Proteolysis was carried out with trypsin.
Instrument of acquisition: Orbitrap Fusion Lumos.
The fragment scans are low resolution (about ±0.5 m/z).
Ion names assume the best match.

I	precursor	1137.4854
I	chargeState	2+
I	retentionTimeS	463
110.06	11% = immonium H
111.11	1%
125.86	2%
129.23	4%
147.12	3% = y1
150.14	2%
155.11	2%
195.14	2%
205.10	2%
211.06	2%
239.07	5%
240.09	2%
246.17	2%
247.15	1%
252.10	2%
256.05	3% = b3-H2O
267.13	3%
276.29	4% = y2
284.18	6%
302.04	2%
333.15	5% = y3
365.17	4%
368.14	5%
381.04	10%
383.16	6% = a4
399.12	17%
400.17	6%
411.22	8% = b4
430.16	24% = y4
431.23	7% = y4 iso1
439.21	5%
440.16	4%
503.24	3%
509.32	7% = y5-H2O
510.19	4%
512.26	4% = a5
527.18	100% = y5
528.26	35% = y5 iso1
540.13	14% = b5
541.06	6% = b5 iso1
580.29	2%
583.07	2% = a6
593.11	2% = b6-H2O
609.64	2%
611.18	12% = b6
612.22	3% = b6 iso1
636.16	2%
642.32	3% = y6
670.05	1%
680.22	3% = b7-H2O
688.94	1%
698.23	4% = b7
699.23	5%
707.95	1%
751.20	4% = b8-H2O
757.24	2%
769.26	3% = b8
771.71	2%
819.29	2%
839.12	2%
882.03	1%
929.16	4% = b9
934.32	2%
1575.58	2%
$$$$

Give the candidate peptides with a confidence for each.
GDTHEASAC[Carbamidomethyl]LGFQEEDPPGEK
Est. probability: 99%

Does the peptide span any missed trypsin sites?
Count: 0.

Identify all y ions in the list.
y1, y2, y3, y4, y5 and y6.

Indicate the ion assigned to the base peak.
What appears at m/z 527.18 is y5, namely the last 5 residues (PPGEK), charge 1+.

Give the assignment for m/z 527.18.
That's y5 at m/z 527.18, in other words the last 5 residues (PPGEK), charge 1+.